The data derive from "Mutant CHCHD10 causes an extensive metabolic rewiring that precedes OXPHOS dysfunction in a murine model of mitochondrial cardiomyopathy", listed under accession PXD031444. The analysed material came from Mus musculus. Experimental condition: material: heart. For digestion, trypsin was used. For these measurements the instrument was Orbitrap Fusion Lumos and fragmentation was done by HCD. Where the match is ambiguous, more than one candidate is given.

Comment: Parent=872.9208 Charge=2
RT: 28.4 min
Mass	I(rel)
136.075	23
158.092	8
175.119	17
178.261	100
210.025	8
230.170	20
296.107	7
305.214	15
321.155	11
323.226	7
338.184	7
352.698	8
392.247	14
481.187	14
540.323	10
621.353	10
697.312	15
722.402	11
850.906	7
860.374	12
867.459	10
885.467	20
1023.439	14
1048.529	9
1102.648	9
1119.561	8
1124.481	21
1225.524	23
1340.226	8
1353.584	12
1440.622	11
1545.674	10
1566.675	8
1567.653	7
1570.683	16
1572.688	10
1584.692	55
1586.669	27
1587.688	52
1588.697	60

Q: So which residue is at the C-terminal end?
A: Arginine, symbol R.

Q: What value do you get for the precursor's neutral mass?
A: The value is 1743.827 Da, the product of (m/z − 1.00728) and 2.

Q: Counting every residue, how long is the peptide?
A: It contains 11 residues.

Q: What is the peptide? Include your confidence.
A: [+304.2071]-SQTTYYAQC[+57.0215]YR - confident

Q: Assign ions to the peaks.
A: 136.075 imm. Y, 158.092 y1-NH3, 175.119 y1, 305.214 tag ion, 321.155 y2-NH3, 338.184 y2, 392.247 b1, 481.187 y3-NH3, 621.353 b3, 697.312 y5, 722.402 b4, 860.374 y6, 867.459 b5-H2O, 885.467 b5, 1023.439 y7, 1048.529 b6, 1119.561 b7, 1124.481 y8, 1225.524 y9, 1353.584 y10

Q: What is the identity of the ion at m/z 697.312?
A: The ion y5 accounts for m/z 697.312: the last 5 residues (AQCYR), charge 1+.

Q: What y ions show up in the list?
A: y1, y2, y5, y6, y7, y8, y9 and y10.

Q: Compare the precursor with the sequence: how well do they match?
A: Calc. m/z 872.9178, error +3.4 ppm.

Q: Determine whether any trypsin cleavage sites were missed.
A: No site was missed.